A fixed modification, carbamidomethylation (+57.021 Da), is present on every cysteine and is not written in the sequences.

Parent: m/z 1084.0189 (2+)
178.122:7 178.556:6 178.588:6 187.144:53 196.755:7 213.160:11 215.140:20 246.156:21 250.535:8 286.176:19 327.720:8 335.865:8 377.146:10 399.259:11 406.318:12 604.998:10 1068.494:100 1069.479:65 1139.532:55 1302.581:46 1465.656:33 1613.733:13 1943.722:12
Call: LVINDFYYAPWNYFDAR - 0.90
Modifications: none; Chemical formula: C106H139N23O27; Theoretical neutral mass: 2166.0211 Da; Error: +1.0 ppm; Intensity explained: 51%; Bond coverage: 6 of 16
Fragment ions: b(2) = 213.16; y(2) = 246.16; internal NDF = 377.15; y(8) = 1068.49; y(9) = 1139.53; y(10) = 1302.58; y(11) = 1465.66

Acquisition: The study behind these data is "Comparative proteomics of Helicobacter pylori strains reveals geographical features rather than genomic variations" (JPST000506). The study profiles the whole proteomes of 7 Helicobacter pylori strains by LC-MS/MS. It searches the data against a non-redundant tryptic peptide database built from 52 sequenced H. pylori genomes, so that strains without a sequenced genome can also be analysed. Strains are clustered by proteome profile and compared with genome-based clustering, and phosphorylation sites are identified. The sample: organism: Helicobacter pylori. The proteins had been digested by trypsin.